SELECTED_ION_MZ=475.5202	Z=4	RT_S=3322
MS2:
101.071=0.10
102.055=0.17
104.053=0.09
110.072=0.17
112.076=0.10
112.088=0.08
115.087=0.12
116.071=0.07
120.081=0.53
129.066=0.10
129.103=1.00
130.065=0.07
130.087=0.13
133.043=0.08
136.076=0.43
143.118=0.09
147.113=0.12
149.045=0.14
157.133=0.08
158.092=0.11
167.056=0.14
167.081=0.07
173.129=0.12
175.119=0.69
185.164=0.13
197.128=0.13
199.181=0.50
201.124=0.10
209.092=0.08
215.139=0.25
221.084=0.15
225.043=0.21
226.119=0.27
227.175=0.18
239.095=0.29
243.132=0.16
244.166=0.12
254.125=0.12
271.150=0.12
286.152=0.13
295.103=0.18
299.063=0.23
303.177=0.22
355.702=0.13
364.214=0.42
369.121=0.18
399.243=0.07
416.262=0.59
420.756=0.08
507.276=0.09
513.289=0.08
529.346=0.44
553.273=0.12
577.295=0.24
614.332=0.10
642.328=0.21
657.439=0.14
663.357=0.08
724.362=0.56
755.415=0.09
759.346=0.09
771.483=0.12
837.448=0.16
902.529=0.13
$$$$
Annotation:
175.119,y1 +R
303.177,y2 +Q
416.262,y3 +I
529.346,y4 +L
657.439,y5 +K
771.483,y6 +N
902.529,y7 +M
271.150,b2 +NR
399.243,b3 +K
513.289,b4 +N
642.328,b5 +E
755.415,b6 +I
158.092,y1-NH3
286.152,y2-NH3
507.276,y8-H2O++
254.125,b2-NH3
614.332,a5
101.071,imm Q
102.055,imm E
104.053,imm M
112.088,imm R-NH3
Best candidate: NRKNEILEMNKLIQR (99%)
Monoisotopic mass: 1898.0520 Da
Mass error: -0.2 ppm
Explained intensity: 31%
Cleavages seen: 12 of 14
Measured neutral mass: 1898.052 Da
Residues whose order the peaks leave open: N1-R2, L7-E8

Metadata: The material is from Homo sapiens. Sample conditions: material: peripheral blood mononuclear cells; treatment: inflammatory stimulation; extract: nuclear proteins; method: Q Exactive LC-MS/MS. The proteins had been digested by trypsin. Fragmentation | HCD.